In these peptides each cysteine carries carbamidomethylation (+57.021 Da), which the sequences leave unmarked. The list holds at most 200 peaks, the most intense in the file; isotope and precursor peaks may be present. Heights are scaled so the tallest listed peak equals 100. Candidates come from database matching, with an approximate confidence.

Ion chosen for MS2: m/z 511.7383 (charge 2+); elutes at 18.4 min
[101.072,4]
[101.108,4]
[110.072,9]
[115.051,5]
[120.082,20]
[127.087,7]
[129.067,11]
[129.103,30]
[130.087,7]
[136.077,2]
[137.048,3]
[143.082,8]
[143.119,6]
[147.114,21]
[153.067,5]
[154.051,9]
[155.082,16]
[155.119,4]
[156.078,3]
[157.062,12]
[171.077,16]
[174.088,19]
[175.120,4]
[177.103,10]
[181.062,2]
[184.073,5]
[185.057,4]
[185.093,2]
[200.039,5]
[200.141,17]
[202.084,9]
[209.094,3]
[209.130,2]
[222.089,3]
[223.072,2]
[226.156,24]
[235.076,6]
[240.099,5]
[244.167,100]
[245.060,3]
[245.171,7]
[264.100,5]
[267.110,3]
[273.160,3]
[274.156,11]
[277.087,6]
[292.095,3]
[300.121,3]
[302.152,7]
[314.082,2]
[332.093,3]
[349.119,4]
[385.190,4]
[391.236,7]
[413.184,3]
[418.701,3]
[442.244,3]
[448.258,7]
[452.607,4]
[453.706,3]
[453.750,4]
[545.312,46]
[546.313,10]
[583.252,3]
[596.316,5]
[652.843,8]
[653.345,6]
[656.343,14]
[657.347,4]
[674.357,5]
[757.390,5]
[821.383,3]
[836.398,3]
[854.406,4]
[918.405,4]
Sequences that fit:
1. NSM[Oxidation]EPGFPK: 0.99
PTMs: oxidation on M3
Elemental formula: C44H67N11O15S
Calculated mass: 1021.4539 Da
Precursor error: +8.0 ppm
Intensity explained: 63%
Cleavages seen: 7 of 8
Protein: Stromelysin-1 (MMP3, P08254)
Protein positions: 416-424
Protein's organism: Homo sapiens
Stretches of unproven order: N1-S2
Fragment assignments:
imm K	101.108
imm F	120.082
int. PG-28	127.087
y1-18	129.103
y1-17	130.087
y1	147.114
int. PG	155.082
a2	174.088
b2-18	184.073
b2-17	185.057
b2	202.084
y2-18	226.156
int. SM[Oxidation]	235.076
y2	244.167
y2 M+1	245.171
y5^2	273.160
int. M[Oxidation]E	277.087
int. PGF	302.152
b3-17	332.093
b3	349.119
y3	391.236
y4	448.258
y5	545.312
y5 M+1	546.313
y6-18	656.343
y6-18 M+1	657.347
y6	674.357
y7-64	757.390
y7	821.383

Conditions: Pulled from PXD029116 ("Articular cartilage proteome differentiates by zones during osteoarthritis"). The sample derives from Homo sapiens. Recorded for this sample: material: articular cartilage; extract: superficial zone. Protease: trypsin. Analysis was carried out on Q Exactive.